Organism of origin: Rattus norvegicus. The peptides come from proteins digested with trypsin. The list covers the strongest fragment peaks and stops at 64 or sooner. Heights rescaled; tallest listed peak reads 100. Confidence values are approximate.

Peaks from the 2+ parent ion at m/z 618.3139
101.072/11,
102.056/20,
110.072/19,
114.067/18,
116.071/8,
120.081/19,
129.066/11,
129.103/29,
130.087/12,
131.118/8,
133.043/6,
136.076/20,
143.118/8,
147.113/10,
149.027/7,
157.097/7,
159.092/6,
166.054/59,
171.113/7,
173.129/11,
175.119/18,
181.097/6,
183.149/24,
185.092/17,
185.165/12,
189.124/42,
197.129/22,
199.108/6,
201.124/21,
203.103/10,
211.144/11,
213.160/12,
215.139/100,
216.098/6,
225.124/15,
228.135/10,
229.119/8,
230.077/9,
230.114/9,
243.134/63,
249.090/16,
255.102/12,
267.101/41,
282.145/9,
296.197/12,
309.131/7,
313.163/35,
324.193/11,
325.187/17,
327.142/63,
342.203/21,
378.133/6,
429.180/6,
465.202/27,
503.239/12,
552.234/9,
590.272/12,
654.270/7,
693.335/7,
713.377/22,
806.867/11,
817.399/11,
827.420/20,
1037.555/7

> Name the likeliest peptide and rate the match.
{"EIVLTQSPTTM[+15.9949]": 0.99}

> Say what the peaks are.
immonium Q at 101.072 | a1 at 102.056 | y1 at 166.054 | y2-CH4SO at 203.103 | a2 at 215.139 | b2-H2O at 225.124 | b2 at 243.134 | y2-H2O at 249.090 | y2 at 267.101 | b3-H2O at 324.193 | b3 at 342.203 | y4 at 465.202 | y5 at 552.234